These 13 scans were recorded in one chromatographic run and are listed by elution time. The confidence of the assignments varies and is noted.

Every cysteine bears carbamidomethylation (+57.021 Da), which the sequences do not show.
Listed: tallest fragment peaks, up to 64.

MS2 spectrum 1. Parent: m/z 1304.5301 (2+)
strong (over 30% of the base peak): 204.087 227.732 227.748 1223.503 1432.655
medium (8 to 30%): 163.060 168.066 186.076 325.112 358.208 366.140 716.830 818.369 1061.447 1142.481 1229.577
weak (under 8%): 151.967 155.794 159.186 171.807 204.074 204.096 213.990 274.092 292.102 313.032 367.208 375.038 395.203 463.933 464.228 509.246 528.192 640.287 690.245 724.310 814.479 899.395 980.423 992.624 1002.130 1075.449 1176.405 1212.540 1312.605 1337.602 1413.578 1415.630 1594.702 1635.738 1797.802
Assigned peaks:
358.208 → y3 +PNK
395.203 → b4
509.246 → b5 +N
640.287 → b6 +M
724.310 → b7-NH3
367.208 → a4
168.066 → oxonium HexNAc-2H2O
186.076 → oxonium HexNAc-H2O
204.087 → oxonium HexNAc
366.140 → oxonium HexHexNAc
528.192 → oxonium Hex2HexNAc
899.395 → Y2+Fuc(2+)
1594.702 → Y1+Fuc
1797.802 → Y2+Fuc
Assignment: SVAHNMTM(ox)PNK with an N-glycan of about 1362 Da, composition not settled, 90%

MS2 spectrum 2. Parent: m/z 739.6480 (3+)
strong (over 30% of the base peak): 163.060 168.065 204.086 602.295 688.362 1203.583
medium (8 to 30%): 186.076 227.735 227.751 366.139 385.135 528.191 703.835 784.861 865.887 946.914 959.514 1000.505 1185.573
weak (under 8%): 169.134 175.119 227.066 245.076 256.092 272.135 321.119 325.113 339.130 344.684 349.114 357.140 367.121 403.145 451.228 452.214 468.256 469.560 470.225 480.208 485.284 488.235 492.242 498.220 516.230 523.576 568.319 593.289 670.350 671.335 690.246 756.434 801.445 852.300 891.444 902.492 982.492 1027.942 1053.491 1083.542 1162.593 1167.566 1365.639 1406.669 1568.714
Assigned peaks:
175.119 → y1 +R
485.284 → y4 +PVN
756.434 → y7 +GTL
245.076 → b2 +ED
403.145 → b4 +GT
516.230 → b5 +L
272.135 → y2-NH3
468.256 → y4-NH3
227.066 → b2-H2O
385.135 → b4-H2O
498.220 → b5-H2O
488.235 → a5
168.065 → oxonium HexNAc-2H2O
186.076 → oxonium HexNAc-H2O
204.086 → oxonium HexNAc
366.139 → oxonium HexHexNAc
469.560 → Y2(3+)
523.576 → Y3(3+)
528.191 → oxonium Hex2HexNAc
602.295 → Y1(2+)
703.835 → Y2(2+)
784.861 → Y3(2+)
865.887 → Y4(2+)
946.914 → Y5(2+)
1000.505 → Y0
1203.583 → Y1
1406.669 → Y2
1568.714 → Y3
Assignment: EDGTLPVN(HexNAc2Hex5)R, 90%
Backbone bonds with an ion: 4 of 8

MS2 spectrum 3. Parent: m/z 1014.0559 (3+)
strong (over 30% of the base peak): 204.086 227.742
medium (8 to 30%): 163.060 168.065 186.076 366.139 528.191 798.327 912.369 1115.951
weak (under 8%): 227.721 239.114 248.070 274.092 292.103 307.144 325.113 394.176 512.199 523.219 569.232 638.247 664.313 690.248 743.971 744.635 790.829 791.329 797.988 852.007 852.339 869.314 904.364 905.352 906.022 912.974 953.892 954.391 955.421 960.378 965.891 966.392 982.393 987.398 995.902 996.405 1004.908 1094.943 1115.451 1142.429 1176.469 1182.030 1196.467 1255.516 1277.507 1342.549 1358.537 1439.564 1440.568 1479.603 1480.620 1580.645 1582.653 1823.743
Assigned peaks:
307.144 → y2 +CK
394.176 → y3 +S
523.219 → y4 +E
638.247 → y5 +D
869.314 → y7 +AC
982.393 → y8 +L
1142.429 → y9 +C
1255.516 → y10 +I
1342.549 → y11 +S
1479.603 → y12 +H
1580.645 → y13 +T
790.829 → y13(2+)
569.232 → b5
168.065 → oxonium HexNAc-2H2O
186.076 → oxonium HexNAc-H2O
204.086 → oxonium HexNAc
366.139 → oxonium HexHexNAc
528.191 → oxonium Hex2HexNAc
743.971 → Y2(3+)
797.988 → Y3(3+)
852.007 → Y4(3+)
906.022 → Y5(3+)
912.369 → Y0(2+)
1115.451 → Y2(2+)
1277.507 → Y4(2+)
1358.537 → Y5(2+)
1823.743 → Y0
239.114 → int. TH
248.070 → int. SC
791.329 → y13(2+)+i
1115.951 → Y2(2+)+i
Assignment: NETHSICLACDESCK, glycosylated (about 1216 Da of glycan, composition uncertain), 90%

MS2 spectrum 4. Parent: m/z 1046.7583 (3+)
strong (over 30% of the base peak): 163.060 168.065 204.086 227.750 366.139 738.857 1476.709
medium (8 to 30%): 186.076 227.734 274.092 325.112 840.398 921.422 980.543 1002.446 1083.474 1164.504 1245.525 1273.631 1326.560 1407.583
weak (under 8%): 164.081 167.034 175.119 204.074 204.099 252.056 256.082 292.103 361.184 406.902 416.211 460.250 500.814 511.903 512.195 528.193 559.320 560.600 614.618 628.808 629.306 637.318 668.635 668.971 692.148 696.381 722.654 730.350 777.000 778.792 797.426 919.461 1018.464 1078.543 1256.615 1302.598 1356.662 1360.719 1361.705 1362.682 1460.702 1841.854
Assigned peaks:
175.119 → y1 +R
361.184 → y3 +AD
460.250 → y4 +V
559.320 → y5 +V
696.381 → y6 +H
797.426 → y7 +T
168.065 → oxonium HexNAc-2H2O
186.076 → oxonium HexNAc-H2O
204.086 → oxonium HexNAc
366.139 → oxonium HexHexNAc
528.193 → oxonium Hex2HexNAc
560.600 → Y2(3+)
614.618 → Y3(3+)
637.318 → Y0(2+)
668.635 → Y4(3+)
722.654 → Y5(3+)
738.857 → Y1(2+)
840.398 → Y2(2+)
921.422 → Y3(2+)
1002.446 → Y4(2+)
1083.474 → Y5(2+)
1273.631 → Y0
1476.709 → Y1
1841.854 → Y3
668.971 → Y4(3+)+i
Assignment: NTNFTHVVADR, glycosylated (about 1865 Da of glycan, composition uncertain), 90%

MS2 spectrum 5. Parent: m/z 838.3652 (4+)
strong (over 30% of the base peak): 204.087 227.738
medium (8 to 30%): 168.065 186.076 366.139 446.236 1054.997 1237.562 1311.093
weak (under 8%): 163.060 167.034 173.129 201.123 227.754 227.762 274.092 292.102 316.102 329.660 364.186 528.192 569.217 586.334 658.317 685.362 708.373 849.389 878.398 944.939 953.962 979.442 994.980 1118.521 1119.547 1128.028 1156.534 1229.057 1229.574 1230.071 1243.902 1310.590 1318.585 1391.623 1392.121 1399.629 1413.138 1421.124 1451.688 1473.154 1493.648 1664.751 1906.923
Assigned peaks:
446.236 → y4
658.317 → y6 +PD
329.660 → y6(2+)
878.398 → y8 +GY
979.442 → y9 +T
201.123 → b2 +TV
364.186 → b3 +Y
685.362 → b6 +LHA
173.129 → a2
168.065 → oxonium HexNAc-2H2O
186.076 → oxonium HexNAc-H2O
204.087 → oxonium HexNAc
366.139 → oxonium HexHexNAc
528.192 → oxonium Hex2HexNAc
1054.997 → Y1(2+)
1128.028 → Y1+Fuc(2+)
1156.534 → Y2(2+)
1229.574 → Y2+Fuc(2+)
1237.562 → Y3(2+)
1318.585 → Y4(2+)
1399.629 → Y5(2+)
1230.071 → Y2+Fuc(2+)+i
Assignment: TVYLHANQTGYPDPSSR carrying about 1445 Da of N-glycan of unsettled composition, 90%

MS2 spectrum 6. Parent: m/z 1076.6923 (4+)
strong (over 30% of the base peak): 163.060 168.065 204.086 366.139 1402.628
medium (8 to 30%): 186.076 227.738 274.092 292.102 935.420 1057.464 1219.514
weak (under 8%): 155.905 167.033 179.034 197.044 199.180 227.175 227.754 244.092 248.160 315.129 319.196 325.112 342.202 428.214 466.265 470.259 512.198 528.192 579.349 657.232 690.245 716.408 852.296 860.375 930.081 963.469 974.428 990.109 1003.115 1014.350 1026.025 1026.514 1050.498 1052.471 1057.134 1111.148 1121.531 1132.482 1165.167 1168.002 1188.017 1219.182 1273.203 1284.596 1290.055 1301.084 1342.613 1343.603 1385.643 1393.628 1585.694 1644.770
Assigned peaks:
248.160 → y2 +TK
319.196 → y3 +A
466.265 → y4 +F
579.349 → y5 +L
716.408 → y6 +H
963.469 → y8 +SC
1050.498 → y9 +S
1121.531 → y10 +A
1284.596 → y11 +Y
1385.643 → y12 +T
1188.017 → y21(2+)
227.175 → b2 +IL
342.202 → b3 +D
470.259 → b4 +Q
974.428 → b9
1057.464 → y19-H2O(2+)
1219.514 → b22-NH3(2+)
199.180 → a2
168.065 → oxonium HexNAc-2H2O
186.076 → oxonium HexNAc-H2O
204.086 → oxonium HexNAc
366.139 → oxonium HexHexNAc
528.192 → oxonium Hex2HexNAc
935.420 → Y1(3+)
1003.115 → Y2(3+)
1057.134 → Y3(3+)
1111.148 → Y4(3+)
1165.167 → Y5(3+)
1301.084 → Y0(2+)
1402.628 → Y1(2+)
244.092 → int. DQ
315.129 → int. DQA
428.214 → int. LDQA
Assignment: ILDQACGTDNQTYASSCHLFATK carrying about 1703 Da of N-glycan of unsettled composition, 90%

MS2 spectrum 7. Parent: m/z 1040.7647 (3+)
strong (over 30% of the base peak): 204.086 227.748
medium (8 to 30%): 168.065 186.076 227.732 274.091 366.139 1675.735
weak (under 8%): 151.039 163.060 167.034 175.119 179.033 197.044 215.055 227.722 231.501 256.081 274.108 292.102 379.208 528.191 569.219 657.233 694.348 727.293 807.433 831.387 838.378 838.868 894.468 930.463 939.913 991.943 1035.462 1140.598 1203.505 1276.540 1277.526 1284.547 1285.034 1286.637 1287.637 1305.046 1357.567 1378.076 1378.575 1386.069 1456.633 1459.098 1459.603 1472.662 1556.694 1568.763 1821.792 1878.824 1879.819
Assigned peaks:
175.119 → y1 +R
379.208 → y3 +GF
694.348 → y6 +SVE
807.433 → y7 +L
894.468 → y8 +S
168.065 → oxonium HexNAc-2H2O
186.076 → oxonium HexNAc-H2O
204.086 → oxonium HexNAc
366.139 → oxonium HexHexNAc
528.191 → oxonium Hex2HexNAc
838.378 → Y1(2+)
939.913 → Y2(2+)
1472.662 → Y0
1675.735 → Y1
1821.792 → Y1+Fuc
1878.824 → Y2
1879.819 → Y2+i
Assignment: YGENDSLSVEGFR with an N-glycan of about 1648 Da, composition not settled, 90%

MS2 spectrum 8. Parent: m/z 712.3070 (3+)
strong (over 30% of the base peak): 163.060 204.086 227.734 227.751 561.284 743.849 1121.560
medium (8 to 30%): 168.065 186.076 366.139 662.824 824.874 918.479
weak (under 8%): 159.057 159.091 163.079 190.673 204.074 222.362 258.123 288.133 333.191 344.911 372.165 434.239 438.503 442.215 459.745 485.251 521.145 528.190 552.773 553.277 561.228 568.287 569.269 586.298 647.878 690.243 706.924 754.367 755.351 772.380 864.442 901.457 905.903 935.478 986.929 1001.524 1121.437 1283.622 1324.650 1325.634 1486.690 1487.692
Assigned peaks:
333.191 → y2 +WK
434.239 → y3 +T
258.123 → b2 +WA
372.165 → b3 +N
485.251 → b4 +I
586.298 → b5 +T
772.380 → b6 +W
568.287 → b5-H2O
569.269 → b5-NH3
754.367 → b6-H2O
755.351 → b6-NH3
168.065 → oxonium HexNAc-2H2O
186.076 → oxonium HexNAc-H2O
204.086 → oxonium HexNAc
366.139 → oxonium HexHexNAc
442.215 → Y2(3+)
459.745 → Y0(2+)
528.190 → oxonium Hex2HexNAc
561.284 → Y1(2+)
662.824 → Y2(2+)
743.849 → Y3(2+)
824.874 → Y4(2+)
905.903 → Y5(2+)
918.479 → Y0
1121.560 → Y1
1324.650 → Y2
1486.690 → Y3
288.133 → int. TW
159.091 → W immonium
1487.692 → Y3+i
Assignment: WAN(HexNAc2Hex5)ITWK, 90%
Backbone bonds with an ion: 5 of 6

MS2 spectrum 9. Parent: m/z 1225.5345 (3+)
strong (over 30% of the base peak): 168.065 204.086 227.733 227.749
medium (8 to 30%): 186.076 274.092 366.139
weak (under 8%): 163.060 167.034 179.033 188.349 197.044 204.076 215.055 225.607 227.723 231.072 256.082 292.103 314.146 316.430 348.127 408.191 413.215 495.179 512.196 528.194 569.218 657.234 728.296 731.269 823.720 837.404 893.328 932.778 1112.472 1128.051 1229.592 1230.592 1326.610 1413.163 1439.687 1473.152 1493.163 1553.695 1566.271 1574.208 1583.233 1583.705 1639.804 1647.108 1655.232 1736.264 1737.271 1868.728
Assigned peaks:
408.191 → y3 +CTK
1112.472 → y10
1326.610 → y12 +TL
1439.687 → y13 +L
1639.804 → y15 +SI
314.146 → b3 +AQN
413.215 → b4 +V
168.065 → oxonium HexNAc-2H2O
186.076 → oxonium HexNAc-H2O
204.086 → oxonium HexNAc
366.139 → oxonium HexHexNAc
528.194 → oxonium Hex2HexNAc
1128.051 → Y1(2+)
1229.592 → Y2(2+)
Assignment: AQNVSILTLCDATTGVCTK with an N-glycan of about 1623 Da, composition not settled, 90%

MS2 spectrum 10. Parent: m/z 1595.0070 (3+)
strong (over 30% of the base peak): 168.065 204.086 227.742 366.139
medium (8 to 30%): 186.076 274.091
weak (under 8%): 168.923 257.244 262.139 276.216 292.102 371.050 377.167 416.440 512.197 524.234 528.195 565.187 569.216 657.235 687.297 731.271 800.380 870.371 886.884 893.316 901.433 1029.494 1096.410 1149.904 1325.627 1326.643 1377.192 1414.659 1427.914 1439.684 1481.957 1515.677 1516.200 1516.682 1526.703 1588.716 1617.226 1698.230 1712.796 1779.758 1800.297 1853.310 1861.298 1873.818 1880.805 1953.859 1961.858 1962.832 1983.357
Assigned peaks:
262.139 → y2 +DK
377.167 → y3 +D
524.234 → y4 +F
687.297 → y5 +Y
800.380 → y6 +L
901.433 → y7 +T
1029.494 → y8 +Q
1325.627 → y11 +PAQ
1439.684 → y12 +N
1526.703 → y13 +S
1712.796 → y14 +W
168.065 → oxonium HexNAc-2H2O
186.076 → oxonium HexNAc-H2O
204.086 → oxonium HexNAc
366.139 → oxonium HexHexNAc
512.197 → oxonium HexHexNAcFuc
528.195 → oxonium Hex2HexNAc
1515.677 → Y1(2+)
1588.716 → Y1+Fuc(2+)
1617.226 → Y2(2+)
1698.230 → Y3(2+)
Assignment: VDQNDNTSLQWSNPAQQTLYFDDK with an N-glycan of about 1956 Da, composition not settled, 90%

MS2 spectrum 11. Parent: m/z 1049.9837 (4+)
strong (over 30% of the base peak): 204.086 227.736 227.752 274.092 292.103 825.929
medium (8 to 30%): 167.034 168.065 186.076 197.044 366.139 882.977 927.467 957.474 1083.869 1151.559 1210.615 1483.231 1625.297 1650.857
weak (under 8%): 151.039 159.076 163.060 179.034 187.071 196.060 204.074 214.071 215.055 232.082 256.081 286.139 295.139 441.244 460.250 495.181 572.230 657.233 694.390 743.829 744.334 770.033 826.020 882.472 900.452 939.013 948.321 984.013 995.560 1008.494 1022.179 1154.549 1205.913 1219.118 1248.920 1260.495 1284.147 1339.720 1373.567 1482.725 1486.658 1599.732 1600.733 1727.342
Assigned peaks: none
Assignment: none found

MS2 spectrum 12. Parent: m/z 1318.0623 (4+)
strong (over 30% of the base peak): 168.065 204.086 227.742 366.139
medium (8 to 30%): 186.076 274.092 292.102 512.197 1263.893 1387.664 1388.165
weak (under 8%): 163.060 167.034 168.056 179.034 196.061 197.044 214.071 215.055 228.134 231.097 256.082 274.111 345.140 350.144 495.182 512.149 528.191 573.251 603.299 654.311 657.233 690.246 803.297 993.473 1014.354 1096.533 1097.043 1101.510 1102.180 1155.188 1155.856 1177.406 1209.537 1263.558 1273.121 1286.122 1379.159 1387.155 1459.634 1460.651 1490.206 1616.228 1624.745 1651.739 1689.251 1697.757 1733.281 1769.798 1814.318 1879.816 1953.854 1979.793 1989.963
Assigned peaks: none
Assignment: no confident match

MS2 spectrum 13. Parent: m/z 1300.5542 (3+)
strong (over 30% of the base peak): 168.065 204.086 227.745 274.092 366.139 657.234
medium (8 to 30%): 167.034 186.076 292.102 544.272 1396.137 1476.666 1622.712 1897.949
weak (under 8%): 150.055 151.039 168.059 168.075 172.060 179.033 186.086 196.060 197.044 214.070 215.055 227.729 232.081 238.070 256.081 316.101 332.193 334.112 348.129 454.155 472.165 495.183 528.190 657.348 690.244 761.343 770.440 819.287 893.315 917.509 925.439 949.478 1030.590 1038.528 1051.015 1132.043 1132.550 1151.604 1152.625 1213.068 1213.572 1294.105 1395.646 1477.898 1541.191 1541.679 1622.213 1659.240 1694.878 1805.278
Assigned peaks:
332.193 → y3 +QGK
544.272 → y5 +PD
657.348 → y6 +L
770.440 → y7 +I
917.509 → y8 +F
1030.590 → y9 +L
925.439 → b9
1038.528 → b10 +I
1151.604 → b11 +L
761.343 → b8-NH3
168.065 → oxonium HexNAc-2H2O
186.076 → oxonium HexNAc-H2O
204.086 → oxonium HexNAc
274.092 → oxonium NeuAc-H2O
292.102 → oxonium NeuAc
366.139 → oxonium HexHexNAc
528.190 → oxonium Hex2HexNAc
657.234 → oxonium HexHexNAcNeuAc
949.478 → Y1(2+)
1051.015 → Y2(2+)
1132.043 → Y3(2+)
1213.068 → Y4(2+)
1294.105 → Y5(2+)
1694.878 → Y0
1897.949 → Y1
186.086 → int. NA
1132.550 → Y3(2+)+i
1213.572 → Y4(2+)+i
Assignment: YTGN(HexNAc4Hex5NeuAc2)ASALFILPDQGK, 90%
Backbone bonds with an ion: 6 of 15

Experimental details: Proteolytic enzyme: trypsin. Fragmentation used: HCD.